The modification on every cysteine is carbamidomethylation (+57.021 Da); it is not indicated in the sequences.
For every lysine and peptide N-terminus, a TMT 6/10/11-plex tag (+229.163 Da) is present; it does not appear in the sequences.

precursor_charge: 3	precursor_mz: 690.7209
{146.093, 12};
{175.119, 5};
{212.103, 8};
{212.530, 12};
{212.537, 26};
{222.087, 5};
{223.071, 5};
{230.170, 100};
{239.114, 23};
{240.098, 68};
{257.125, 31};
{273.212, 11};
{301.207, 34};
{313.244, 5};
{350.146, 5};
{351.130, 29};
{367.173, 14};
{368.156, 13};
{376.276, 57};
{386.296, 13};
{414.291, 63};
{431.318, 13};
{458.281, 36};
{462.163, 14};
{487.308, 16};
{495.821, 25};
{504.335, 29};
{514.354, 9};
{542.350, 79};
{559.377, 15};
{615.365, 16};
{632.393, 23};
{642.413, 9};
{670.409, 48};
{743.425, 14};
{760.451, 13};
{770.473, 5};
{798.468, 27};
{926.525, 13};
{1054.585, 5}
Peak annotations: 376.276 = y1 +K, 504.335 = y2 +Q, 632.393 = y3 +Q, 760.451 = y4 +Q, 301.207 = b1 +A, 414.291 = b2 +L, 542.350 = b3 +Q, 670.409 = b4 +Q, 798.468 = b5 +Q, 926.525 = b6 +Q, 1054.585 = b7 +Q, 487.308 = y2-17, 615.365 = y3-17, 743.425 = y4-17, 273.212 = a1, 386.296 = a2, 514.354 = a3, 642.413 = a4, 770.473 = a5, 257.125 = int(QQ), 230.170 = cleaved tag
Peptide candidates: {"ALQQQQQQQQQQK": "99%"}
Chemical formula: C81[13C]8H150N26[15N]2O28
Calculated mass: 2069.1383 Da
Mass error: +1.2 ppm
Matched intensity: 65%
Bond coverage: 11 of 12
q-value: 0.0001
Species: Mus musculus
Precursor neutral mass: 2069.141 Da
Order taken from the database: none

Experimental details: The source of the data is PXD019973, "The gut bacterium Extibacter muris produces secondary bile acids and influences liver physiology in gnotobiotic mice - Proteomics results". Taxonomy: Mus musculus. Mice were colonized from birth with the minimal microbiota Oligo-MM with or without Extibacter muris and fed a low-fat or high-fat diet for eight weeks. Liver proteomes were measured by TMT-labelled untargeted proteomics to assess the effect of E. muris colonization. Sample details: material: liver. Enzymatic digestion was performed using trypsin. The measurements were made on Q Exactive HF.